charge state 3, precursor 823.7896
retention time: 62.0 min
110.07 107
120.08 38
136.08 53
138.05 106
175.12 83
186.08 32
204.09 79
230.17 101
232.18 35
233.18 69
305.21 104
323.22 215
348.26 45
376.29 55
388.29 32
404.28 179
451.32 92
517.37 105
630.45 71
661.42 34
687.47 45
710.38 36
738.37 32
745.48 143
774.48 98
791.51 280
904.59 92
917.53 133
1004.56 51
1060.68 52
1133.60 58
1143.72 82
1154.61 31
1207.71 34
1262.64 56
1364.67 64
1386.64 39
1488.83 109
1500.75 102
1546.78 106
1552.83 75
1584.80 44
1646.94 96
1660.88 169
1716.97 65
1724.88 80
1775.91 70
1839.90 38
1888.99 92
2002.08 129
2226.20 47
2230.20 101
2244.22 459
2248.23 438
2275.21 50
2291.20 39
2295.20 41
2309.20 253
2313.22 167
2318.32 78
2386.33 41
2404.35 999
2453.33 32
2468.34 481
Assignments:
175.12,y1 +R
791.51,y4 +PSK[TMTpro]
904.59,y5 +I
1060.68,y7 +GV
1207.71,y8 +M[Oxidation]
1552.83,y11 +SEE
1724.88,y13 +GD
1839.90,y14 +D
404.28,b1 +[TMTpro]-V
517.37,b2 +I
630.45,b3 +L
745.48,b4 +D
917.53,b6 +GD
1004.56,b7 +S
1133.60,b8 +E
1262.64,b9 +E
1775.91,b14
774.48,y4-NH3
1143.72,y8-CH4SO
1488.83,y11-CH4SO
1660.88,y13-CH4SO
1888.99,y15-CH4SO
2002.08,y16-CH4SO
376.29,a1
305.21,whole tag
Candidate peptides:
* [TMTpro]-VILDGDSEEM[Oxidation]GVIPSK[TMTpro]R (99%)
Elemental formula: C94[13C]14H183N23[15N]4O35S; Monoisotopic mass: 2468.3442 Da; Precursor error: +1.1 ppm; Share of listed intensity explained: 33%; Protein: Disks large homolog 2 (Dlg2, Q63622); Residues: 584-600; Taxon: Rattus norvegicus

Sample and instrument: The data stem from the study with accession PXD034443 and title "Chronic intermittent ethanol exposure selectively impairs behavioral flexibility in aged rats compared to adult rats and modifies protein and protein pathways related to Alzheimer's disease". The sample was prepared from Rattus norvegicus. Experimental condition: material: hippocampus; time: aged (70 weeks old at start); tmt mix: ethanol gavage and water gavage rats; fraction: 24. Digestion: trypsin. Instrument | Q Exactive HF.